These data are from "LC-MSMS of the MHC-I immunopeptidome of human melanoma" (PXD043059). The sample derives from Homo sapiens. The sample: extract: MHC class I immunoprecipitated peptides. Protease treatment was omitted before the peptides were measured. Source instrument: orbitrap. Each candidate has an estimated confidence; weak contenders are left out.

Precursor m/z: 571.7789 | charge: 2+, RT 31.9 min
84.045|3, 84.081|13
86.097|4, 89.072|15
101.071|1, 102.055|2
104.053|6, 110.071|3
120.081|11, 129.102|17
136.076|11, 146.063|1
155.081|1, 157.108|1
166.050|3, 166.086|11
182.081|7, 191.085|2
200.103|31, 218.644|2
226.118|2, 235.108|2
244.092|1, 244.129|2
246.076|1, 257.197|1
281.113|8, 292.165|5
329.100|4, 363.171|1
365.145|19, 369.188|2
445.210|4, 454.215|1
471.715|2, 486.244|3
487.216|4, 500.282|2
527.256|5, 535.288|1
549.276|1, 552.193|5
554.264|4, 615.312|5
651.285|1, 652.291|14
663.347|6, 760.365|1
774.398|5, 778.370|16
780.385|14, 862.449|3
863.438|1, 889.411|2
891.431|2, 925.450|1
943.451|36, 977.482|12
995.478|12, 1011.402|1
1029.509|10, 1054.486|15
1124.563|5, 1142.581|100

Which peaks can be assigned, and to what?
- 166.086: y1
- 281.113: y2
- 652.291: y6
- 780.385: y7
- 943.451: y8
- 200.103: b2
- 363.171: b3
- 862.449: b8
- 977.482: b9
- 925.450: y8-H2O
- 1054.486: y9-NH3
- 527.256: y9-H2O++
- 244.092: int. DGA
- 535.288: int. YKKD
- 84.045: Q-NH3 immonium
- 84.081: K-NH3 immonium
- 101.071: Q immonium
- 120.081: F immonium
- 136.076: Y immonium

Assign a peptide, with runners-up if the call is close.
AQYKKDGADF, probability 98%

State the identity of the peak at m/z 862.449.
m/z 862.449 is due to b8, that is, the first 8 residues (AQYKKDGA), charge 1+.

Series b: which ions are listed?
b2, b3, b8 and b9.